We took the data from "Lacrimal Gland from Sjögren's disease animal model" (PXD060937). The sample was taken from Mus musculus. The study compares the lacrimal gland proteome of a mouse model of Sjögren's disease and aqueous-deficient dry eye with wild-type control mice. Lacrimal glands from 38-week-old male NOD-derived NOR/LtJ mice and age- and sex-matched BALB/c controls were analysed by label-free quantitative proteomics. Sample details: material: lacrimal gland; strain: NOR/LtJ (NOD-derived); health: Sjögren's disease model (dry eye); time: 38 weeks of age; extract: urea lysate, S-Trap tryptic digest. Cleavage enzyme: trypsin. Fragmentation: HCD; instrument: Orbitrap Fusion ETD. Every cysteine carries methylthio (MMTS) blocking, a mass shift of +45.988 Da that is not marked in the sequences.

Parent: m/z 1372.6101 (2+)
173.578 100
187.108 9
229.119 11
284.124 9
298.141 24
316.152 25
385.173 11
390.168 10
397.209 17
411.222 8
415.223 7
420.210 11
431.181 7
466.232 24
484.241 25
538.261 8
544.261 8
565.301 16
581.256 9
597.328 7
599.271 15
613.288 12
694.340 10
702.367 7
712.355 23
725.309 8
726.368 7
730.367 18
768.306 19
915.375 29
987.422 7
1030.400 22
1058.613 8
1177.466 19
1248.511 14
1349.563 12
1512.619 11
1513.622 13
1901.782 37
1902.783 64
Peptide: LDSVESVLPYEYTAFDFCQASEGK (99%)
Mods: only the fixed ones
Formula: C122H178N26O42S2
Bond coverage: 14 of 23
Residues the ladder does not order: L1-D2, S6-V7, P9-E11, C18-A20, S21-K24
Marked peaks:
m/z 187.108: y_2-NH3
m/z 229.119: b_2
m/z 298.141: b_3-H2O
m/z 316.152: b_3
m/z 390.168: internal-PYE
m/z 397.209: b_4-H2O
m/z 415.223: b_4
m/z 420.210: y_4
m/z 431.181: internal-DSVE
m/z 544.261: b_5
m/z 613.288: b_6-H2O
m/z 702.367: a_7
m/z 712.355: b_7-H2O
m/z 730.367: b_7
m/z 768.306: y_7
m/z 915.375: y_8
m/z 1030.400: y_9
m/z 1177.466: y_10
m/z 1248.511: y_11
m/z 1349.563: y_12
m/z 1512.619: y_13
m/z 1513.622: y_13 iso1
m/z 1901.782: y_16
m/z 1902.783: y_16 iso1